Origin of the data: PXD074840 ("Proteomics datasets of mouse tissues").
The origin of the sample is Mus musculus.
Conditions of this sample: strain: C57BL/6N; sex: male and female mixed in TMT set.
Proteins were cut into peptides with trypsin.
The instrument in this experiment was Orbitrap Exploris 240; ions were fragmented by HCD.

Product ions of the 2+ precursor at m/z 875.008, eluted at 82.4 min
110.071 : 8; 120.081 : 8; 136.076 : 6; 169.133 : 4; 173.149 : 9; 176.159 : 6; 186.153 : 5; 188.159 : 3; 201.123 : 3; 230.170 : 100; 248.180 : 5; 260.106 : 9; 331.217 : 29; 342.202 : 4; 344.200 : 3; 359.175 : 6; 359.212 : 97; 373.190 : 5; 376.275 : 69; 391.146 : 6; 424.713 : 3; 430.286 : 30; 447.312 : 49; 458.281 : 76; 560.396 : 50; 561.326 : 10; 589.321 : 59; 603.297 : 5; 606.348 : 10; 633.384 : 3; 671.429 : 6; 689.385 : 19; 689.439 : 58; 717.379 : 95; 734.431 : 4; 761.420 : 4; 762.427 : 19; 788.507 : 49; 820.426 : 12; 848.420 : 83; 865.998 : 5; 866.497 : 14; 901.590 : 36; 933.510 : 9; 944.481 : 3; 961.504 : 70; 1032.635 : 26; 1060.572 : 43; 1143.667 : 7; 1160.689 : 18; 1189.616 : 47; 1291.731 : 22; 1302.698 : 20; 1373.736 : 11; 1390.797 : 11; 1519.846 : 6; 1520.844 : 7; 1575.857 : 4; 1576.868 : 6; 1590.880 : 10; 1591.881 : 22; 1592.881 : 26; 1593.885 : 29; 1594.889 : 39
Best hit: (tmt)-EVMQMLVELAK(tmt) 99%
Calculated monoisotopic mass: 1747.9982 Da
Share of listed intensity explained: 83%
Bonds covered: 10 of 10
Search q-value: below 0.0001
Precursor neutral mass: 1748.001 Da
Order not fixed by the main ion series: none
Ions assigned:
110.071 : 8 ?; 120.081 : 8 ?; 136.076 : 6 ?; 169.133 : 4 ?; 173.149 : 9 ?; 176.159 : 6 ?; 186.153 : 5 ?; 188.159 : 3 ?; 201.123 : 3 ?; 230.170 : 100 intact tag; 248.180 : 5 ?; 260.106 : 9 internal MQ; 331.217 : 29 a1; 342.202 : 4 internal LVE; 344.200 : 3 internal MLV; 359.175 : 6 internal VMQ; 359.212 : 97 b1; 373.190 : 5 internal QML; 376.275 : 69 y1; 391.146 : 6 internal MQM; 424.713 : 3 ?; 430.286 : 30 a2; 447.312 : 49 y2; 458.281 : 76 b2; 560.396 : 50 y3; 561.326 : 10 a3; 589.321 : 59 b3; 603.297 : 5 ?; 606.348 : 10 ?; 633.384 : 3 ?; 671.429 : 6 y4-H2O; 689.385 : 19 a4; 689.439 : 58 y4; 717.379 : 95 b4; 734.431 : 4 ?; 761.420 : 4 ?; 762.427 : 19 ?; 788.507 : 49 y5; 820.426 : 12 a5; 848.420 : 83 b5; 865.998 : 5 precursor-H2O++; 866.497 : 14 precursor-NH3++; 901.590 : 36 y6; 933.510 : 9 a6; 944.481 : 3 b6-NH3; 961.504 : 70 b6; 1032.635 : 26 y7; 1060.572 : 43 b7; 1143.667 : 7 y8-NH3; 1160.689 : 18 y8; 1189.616 : 47 b8; 1291.731 : 22 y9; 1302.698 : 20 b9; 1373.736 : 11 b10; 1390.797 : 11 y10; 1519.846 : 6 ?; 1520.844 : 7 ?; 1575.857 : 4 ?; 1576.868 : 6 ?; 1590.880 : 10 ?; 1591.881 : 22 ?; 1592.881 : 26 ?; 1593.885 : 29 ?; 1594.889 : 39 ?